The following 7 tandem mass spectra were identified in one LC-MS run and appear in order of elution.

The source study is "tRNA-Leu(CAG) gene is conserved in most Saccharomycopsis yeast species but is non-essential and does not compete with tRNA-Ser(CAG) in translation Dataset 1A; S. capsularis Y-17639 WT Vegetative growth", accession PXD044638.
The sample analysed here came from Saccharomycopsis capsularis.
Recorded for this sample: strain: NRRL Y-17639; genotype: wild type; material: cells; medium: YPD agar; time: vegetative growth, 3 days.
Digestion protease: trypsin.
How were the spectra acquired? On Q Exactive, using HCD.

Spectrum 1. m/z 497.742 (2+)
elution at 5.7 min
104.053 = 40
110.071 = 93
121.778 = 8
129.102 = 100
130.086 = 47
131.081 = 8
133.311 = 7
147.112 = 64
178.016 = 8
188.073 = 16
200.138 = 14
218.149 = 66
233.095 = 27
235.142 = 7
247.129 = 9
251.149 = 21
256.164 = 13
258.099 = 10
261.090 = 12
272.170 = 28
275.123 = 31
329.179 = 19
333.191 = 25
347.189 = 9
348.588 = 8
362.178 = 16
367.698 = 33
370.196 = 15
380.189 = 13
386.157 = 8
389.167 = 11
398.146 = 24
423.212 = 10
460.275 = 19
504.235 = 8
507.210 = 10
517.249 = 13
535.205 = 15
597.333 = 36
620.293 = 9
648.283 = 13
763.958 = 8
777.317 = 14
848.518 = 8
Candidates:
  MEHHLEAK [99%]
From protein: Malate synthase (DASC09_033180, A0AAV5QMI8) | Residues: 224-231
Ion assignments:
  104.05 immonium M
  110.07 immonium H
  129.10 y1-H2O
  130.09 y1-NH3
  147.11 y1
  200.14 y2-H2O
  218.15 y2
  233.10 a2
  247.13 internal-HH-CO
  251.15 internal-HL
  261.09 b2
  275.12 internal-HH
  329.18 y3-H2O
  347.19 y3
  362.18 internal-HLE-H2O
  367.70 y6++
  380.19 internal-HLE
  389.17 b6++
  398.15 b3
  423.21 y7-H2O++
  460.28 y4
  507.21 a4
  517.25 internal-EHHL
  535.21 b4
  597.33 y5
  620.29 a5
  648.28 b5

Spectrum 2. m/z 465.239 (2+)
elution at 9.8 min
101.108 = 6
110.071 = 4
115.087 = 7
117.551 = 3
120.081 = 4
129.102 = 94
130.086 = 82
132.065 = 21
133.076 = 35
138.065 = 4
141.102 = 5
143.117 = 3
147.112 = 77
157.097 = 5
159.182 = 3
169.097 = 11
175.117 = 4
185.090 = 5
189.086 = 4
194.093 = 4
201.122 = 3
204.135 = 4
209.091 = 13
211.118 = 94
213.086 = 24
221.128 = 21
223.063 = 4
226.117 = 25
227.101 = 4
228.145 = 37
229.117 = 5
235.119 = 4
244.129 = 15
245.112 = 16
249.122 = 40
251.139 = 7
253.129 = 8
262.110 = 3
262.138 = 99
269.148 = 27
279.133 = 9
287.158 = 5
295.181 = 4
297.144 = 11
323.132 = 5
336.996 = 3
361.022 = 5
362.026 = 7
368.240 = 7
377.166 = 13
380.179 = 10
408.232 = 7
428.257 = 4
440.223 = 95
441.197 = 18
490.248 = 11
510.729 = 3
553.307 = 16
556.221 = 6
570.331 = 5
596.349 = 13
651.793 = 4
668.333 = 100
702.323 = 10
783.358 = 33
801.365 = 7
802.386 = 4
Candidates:
  ARPDIDDK [99%]
From protein: ATP synthase subunit d, mitochondrial (DASC09_022570, A0AAV5QJF3) | Residues: 141-148
Ion assignments:
  101.11 immonium K
  129.10 y1-H2O
  130.09 y1-NH3
  147.11 y1
  185.09 internal-PD-CO
  201.12 internal-DI-CO
  211.12 b2-NH3
  213.09 internal-PD
  228.15 b2
  229.12 internal-DI
  244.13 y2-H2O
  245.11 y2-NH3
  262.14 y2
  377.17 y3
  440.22 b4
  441.20 internal-PDID
  490.25 y4
  553.31 b5
  556.22 internal-PDIDD
  668.33 b6
  702.32 y6
  783.36 b7

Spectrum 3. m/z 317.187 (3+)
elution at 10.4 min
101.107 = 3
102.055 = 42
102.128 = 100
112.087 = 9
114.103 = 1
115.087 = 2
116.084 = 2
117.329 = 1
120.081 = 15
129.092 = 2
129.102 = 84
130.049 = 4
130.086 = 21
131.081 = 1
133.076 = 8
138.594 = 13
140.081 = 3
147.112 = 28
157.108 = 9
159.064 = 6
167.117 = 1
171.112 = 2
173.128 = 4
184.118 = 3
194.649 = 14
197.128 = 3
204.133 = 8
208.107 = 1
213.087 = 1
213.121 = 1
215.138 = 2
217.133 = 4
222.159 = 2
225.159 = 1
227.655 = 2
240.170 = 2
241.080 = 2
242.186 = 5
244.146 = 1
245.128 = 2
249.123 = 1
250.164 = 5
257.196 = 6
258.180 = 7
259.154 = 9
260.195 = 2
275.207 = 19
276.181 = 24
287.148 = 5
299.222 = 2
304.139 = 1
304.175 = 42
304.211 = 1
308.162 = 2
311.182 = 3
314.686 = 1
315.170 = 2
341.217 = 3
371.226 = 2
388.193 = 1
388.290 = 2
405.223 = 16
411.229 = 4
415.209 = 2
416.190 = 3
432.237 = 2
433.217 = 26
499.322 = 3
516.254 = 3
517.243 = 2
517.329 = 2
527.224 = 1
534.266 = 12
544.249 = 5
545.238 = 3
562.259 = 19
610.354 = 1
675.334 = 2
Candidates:
  RFEEIKK [99%]
Ion assignments:
  101.11 immonium K
  102.06 immonium E
  112.09 immonium R-NH3
  120.08 immonium F
  129.10 y1-H2O
  130.09 y1-NH3
  147.11 y1
  194.65 y3++
  208.11 b3-H2O++
  242.19 internal-IK
  250.16 y4-H2O++
  257.20 y2-H2O
  258.18 y2-NH3
  275.21 y2
  276.18 a2
  287.15 b2-NH3
  304.18 b2
  311.18 prec-H2O+++
  314.69 y5-H2O++
  371.23 internal-EIK
  388.29 y3
  405.22 a3
  415.21 b3-H2O
  416.19 b3-NH3
  433.22 b3
  499.32 y4-H2O
  517.33 y4
  534.27 a4
  544.25 b4-H2O
  545.24 b4-NH3
  562.26 b4

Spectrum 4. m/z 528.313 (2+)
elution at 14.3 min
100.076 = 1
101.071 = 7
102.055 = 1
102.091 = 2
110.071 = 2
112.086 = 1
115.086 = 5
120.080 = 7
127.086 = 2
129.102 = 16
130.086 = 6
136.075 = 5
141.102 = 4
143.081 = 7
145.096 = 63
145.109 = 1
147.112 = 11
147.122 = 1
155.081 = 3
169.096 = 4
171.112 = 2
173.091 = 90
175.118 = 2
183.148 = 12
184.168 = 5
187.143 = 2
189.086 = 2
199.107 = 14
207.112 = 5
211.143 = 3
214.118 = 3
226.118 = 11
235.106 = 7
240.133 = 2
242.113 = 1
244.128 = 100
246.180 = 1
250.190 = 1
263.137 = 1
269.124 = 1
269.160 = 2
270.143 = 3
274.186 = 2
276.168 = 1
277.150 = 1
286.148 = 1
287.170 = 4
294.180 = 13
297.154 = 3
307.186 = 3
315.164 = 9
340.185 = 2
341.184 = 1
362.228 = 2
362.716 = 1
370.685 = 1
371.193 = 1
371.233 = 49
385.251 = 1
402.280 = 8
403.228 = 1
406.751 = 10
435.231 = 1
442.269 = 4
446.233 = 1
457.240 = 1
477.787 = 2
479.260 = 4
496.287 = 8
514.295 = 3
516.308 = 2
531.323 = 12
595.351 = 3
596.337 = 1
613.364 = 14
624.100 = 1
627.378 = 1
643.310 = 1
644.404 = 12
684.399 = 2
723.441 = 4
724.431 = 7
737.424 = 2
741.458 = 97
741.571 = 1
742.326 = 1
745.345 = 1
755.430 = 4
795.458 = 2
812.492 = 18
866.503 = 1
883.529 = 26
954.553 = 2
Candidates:
  TAAAPIERVK [99%]
From protein: ADP/ATP translocase (DASC09_022960, A0AAV5QJW1) | Residues: 21-30
Ion assignments:
  102.06 immonium E
  112.09 immonium R-NH3
  115.09 internal-AA-CO
  129.10 y1-H2O
  130.09 y1-NH3
  141.10 internal-AP-CO
  143.08 internal-AA
  145.10 a2
  147.11 y1
  155.08 b2-H2O
  169.10 internal-AP
  173.09 b2
  183.15 internal-PI-CO
  211.14 internal-PI
  214.12 internal-AAA
  226.12 b3-H2O
  240.13 internal-AAP
  244.13 b3
  246.18 y2
  286.15 internal-ER
  287.17 a4
  297.15 b4-H2O
  315.16 b4
  340.19 internal-PIE
  362.23 y6-H2O++
  362.72 y6-NH3++
  371.23 y6++
  385.25 y3-NH3
  402.28 y3
  406.75 y7++
  442.27 y8++
  477.79 y9++
  496.29 internal-PIER
  514.30 y4-NH3
  531.32 y4
  595.35 internal-PIERV
  627.38 y5-NH3
  644.40 y5
  723.44 y6-H2O
  724.43 y6-NH3
  741.46 y6
  812.49 y7
  866.50 y8-NH3
  883.53 y8

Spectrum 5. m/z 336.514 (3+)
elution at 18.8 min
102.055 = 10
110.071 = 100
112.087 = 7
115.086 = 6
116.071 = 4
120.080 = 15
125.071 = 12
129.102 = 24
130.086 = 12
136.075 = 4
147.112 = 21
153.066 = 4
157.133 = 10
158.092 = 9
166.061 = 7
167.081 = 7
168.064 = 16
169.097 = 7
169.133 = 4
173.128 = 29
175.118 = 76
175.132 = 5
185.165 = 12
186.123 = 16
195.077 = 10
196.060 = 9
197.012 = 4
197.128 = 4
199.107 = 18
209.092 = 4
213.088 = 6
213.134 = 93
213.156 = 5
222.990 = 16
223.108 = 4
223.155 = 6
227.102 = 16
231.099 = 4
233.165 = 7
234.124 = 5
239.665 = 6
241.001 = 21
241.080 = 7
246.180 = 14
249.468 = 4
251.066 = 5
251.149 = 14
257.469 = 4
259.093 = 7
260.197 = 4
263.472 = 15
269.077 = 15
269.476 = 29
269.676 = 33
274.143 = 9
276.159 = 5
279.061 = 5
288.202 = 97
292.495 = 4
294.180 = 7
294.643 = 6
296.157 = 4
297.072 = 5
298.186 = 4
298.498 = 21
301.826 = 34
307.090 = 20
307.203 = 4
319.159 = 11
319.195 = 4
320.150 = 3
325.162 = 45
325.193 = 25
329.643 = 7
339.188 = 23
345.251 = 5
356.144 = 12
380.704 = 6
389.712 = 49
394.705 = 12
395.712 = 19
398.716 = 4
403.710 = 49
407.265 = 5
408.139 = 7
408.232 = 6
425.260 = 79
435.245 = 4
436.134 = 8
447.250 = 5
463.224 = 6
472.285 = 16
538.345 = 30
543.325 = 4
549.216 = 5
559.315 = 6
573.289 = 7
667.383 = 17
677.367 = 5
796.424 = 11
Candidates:
  NPEEIHLR [99%]
From protein: NADH dehydrogenase [ubiquinone] 1 alpha subcomplex subunit (DASC09_044100, A0AAV5QS12) | Residues: 50-57
Ion assignments:
  102.06 immonium E
  110.07 immonium H
  112.09 immonium R-NH3
  158.09 y1-NH3
  175.12 y1
  195.08 b2-NH3
  199.11 internal-PE-CO
  209.09 internal-PE-H2O
  213.13 y3++
  223.16 internal-IH-CO
  227.10 internal-PE
  231.10 internal-EE-CO
  241.08 internal-EE-H2O
  251.15 internal-IH
  259.09 internal-EE
  269.68 y4++
  288.20 y2
  298.50 y7+++
  325.19 y5-H2O++
  356.14 internal-PEE
  389.71 y6-H2O++
  398.72 y6++
  408.23 y3-NH3
  425.26 y3
  447.25 y7++
  538.35 y4
  667.38 y5
  796.42 y6

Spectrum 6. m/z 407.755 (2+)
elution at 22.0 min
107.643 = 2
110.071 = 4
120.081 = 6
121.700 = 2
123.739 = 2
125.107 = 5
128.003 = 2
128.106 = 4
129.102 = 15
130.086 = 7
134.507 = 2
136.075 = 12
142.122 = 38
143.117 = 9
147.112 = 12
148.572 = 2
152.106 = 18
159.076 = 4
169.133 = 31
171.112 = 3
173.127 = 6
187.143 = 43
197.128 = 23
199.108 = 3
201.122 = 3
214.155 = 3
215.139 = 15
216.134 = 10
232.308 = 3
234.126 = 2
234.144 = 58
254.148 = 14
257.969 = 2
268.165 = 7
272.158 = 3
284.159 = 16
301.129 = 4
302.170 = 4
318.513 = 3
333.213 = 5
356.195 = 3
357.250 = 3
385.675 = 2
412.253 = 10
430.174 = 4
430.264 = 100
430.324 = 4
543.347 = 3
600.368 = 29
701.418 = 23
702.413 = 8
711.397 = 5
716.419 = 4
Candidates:
  LTGIPVSK [99%]
From protein: Chaperone ATPase (DASC09_013090, A0AAV5QGY0) | Residues: 554-561
Ion assignments:
  129.10 y1-H2O
  130.09 y1-NH3
  143.12 internal-GI-CO
  147.11 y1
  159.08 internal-TG
  171.11 internal-GI
  187.14 a2
  197.13 b2-H2O
  215.14 b2
  216.13 y2-H2O
  234.14 y2
  254.15 b3-H2O
  268.17 internal-GIP
  272.16 b3
  284.16 internal-PVS
  333.21 y3
  412.25 y4-H2O
  430.26 y4
  543.35 y5
  600.37 y6
  701.42 y7

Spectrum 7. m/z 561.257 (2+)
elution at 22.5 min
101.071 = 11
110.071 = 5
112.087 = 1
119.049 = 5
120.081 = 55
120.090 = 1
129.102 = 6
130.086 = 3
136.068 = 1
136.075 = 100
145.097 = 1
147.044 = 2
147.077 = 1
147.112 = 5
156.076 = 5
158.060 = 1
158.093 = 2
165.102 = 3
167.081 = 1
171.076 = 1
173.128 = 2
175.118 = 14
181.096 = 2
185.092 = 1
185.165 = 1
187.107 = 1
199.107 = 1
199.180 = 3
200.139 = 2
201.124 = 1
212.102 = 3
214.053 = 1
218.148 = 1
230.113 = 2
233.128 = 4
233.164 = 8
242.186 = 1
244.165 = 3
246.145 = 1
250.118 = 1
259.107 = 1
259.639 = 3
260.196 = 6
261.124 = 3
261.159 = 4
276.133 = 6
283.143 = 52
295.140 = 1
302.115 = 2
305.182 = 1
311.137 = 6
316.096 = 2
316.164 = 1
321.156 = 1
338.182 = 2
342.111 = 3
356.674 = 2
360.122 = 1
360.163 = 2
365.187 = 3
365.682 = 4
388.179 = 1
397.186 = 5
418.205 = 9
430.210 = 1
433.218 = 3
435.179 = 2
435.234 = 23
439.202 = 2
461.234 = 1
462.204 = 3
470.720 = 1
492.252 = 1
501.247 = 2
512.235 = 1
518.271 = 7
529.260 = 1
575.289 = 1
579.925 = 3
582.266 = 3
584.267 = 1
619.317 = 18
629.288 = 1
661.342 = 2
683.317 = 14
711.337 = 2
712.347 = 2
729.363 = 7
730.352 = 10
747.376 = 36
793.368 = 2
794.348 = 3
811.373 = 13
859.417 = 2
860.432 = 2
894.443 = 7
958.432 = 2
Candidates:
  YFQTM(ox)PYR [99%]
From protein: Serine hydroxymethyltransferase (DASC09_007860, A0AAV5QFL8) | Residues: 181-188
Ion assignments:
  101.07 immonium Q
  112.09 immonium R-NH3
  120.08 immonium F
  136.08 immonium Y
  158.09 y1-NH3
  175.12 y1
  212.10 internal-QT-H2O
  230.11 internal-QT
  233.13 internal-PY-CO
  261.12 internal-PY
  276.13 internal-FQ
  283.14 a2
  311.14 b2
  321.16 y2-NH3
  338.18 y2
  397.19 y6-H2O++
  418.21 y3-NH3
  435.23 y3
  439.20 b3
  470.72 y7-H2O++
  518.27 y4-CH4SO
  529.26 prec-CH4SO++
  582.27 y4
  619.32 y5-CH4SO
  683.32 y5
  747.38 y6-CH4SO
  793.37 y6-H2O
  794.35 y6-NH3
  811.37 y6
  894.44 y7-CH4SO
  958.43 y7